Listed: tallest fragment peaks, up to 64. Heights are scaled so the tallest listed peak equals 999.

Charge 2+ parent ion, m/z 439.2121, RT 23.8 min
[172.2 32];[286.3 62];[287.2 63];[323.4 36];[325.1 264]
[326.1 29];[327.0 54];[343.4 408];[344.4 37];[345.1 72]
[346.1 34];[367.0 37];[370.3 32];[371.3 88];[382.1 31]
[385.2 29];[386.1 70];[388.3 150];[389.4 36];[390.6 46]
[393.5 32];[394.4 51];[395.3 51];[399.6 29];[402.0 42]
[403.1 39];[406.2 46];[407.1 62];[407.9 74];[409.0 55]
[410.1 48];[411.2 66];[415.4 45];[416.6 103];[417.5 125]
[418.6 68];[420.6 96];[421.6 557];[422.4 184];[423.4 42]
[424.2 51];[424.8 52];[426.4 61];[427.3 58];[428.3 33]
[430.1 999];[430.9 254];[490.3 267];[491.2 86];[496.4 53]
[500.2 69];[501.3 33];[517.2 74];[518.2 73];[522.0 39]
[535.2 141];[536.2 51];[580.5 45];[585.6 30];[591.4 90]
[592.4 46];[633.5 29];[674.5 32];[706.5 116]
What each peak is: 286.3 is y2+, 343.4 is y3+, 490.3 is y4+, 591.4 is y5+, 706.5 is y6+, 287.2 is b3+, 388.3 is b4+, 535.2 is b5+, 370.3 is b4-H2O+, 371.3 is b4-NH3+, 430.1 is parent-H2O++, 389.4 is b4+ isotope, 491.2 is y4+ isotope, 536.2 is b5+ isotope
Sequence: GNDTFGPR(me) (very strong)
Chemical formula: C37H56N12O13
Calculated mass: 876.4090 Da
Precursor mass error: +0.8 ppm
Matched intensity: 42%
Source protein: A-kinase anchor protein 8-like (AKAP8L, Q9ULX6)
Measured neutral mass: 876.410 Da
Order taken from the database: G1-N2, P7-R8

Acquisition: The sample comes from Homo sapiens. Recorded for this sample: material: colon tumour tissue, pooled from 10 patients; clinical group: colorectal cancer stage II and III. Proteolytic enzyme: trypsin. The peptide ions were fragmented by CID; the mass spectrometer was LTQ Orbitrap Velos. The fragment scans are low resolution (about ±0.5 m/z).